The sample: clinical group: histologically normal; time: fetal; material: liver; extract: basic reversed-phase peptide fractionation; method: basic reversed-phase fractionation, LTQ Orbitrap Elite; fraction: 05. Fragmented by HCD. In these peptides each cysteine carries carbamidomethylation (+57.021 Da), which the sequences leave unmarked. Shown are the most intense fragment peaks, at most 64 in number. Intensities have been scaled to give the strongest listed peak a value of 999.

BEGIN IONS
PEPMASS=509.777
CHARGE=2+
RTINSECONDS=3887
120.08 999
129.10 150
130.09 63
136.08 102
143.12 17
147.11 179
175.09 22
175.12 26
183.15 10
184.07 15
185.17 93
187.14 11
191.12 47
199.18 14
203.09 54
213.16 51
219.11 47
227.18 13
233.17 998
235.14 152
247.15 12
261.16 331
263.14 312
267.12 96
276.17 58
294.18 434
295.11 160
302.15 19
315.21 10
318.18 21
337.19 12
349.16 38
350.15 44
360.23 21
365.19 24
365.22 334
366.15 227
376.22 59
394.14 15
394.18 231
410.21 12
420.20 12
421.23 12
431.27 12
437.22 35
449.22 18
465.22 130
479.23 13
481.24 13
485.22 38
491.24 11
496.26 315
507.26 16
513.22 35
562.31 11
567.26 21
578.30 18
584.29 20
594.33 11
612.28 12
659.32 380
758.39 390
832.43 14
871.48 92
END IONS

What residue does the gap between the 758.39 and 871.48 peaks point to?
A residue mass of 113.08, that of leucine or isoleucine (L/I), matches the observed gap of 113.09.

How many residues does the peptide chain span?
The peptide is 8 residues long.

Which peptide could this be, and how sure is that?
FLVYMAFK
Match probability: 0.99

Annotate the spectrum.
- 147.11: y1
- 294.18: y2
- 365.22: y3
- 496.26: y4
- 659.32: y5
- 758.39: y6
- 871.48: y7
- 261.16: b2
- 360.23: b3
- 129.10: y1-H2O
- 130.09: y1-NH3
- 276.17: y2-H2O
- 479.23: y4-NH3
- 233.17: a2
- 175.09: int. MA-CO
- 185.17: int. LV-CO
- 191.12: int. AF-CO
- 203.09: int. MA
- 213.16: int. LV
- 219.11: int. AF
- 235.14: int. VY-CO
- 263.14: int. VY
- 267.12: int. YM-CO
- 295.11: int. YM
- 350.15: int. MAF
- 366.15: int. YMA
- 376.22: int. LVY
- 394.18: int. VYM
- 465.22: int. VYMA
- 507.26: int. LVYM
- 513.22: int. YMAF
- 120.08: immonium F
- 136.08: immonium Y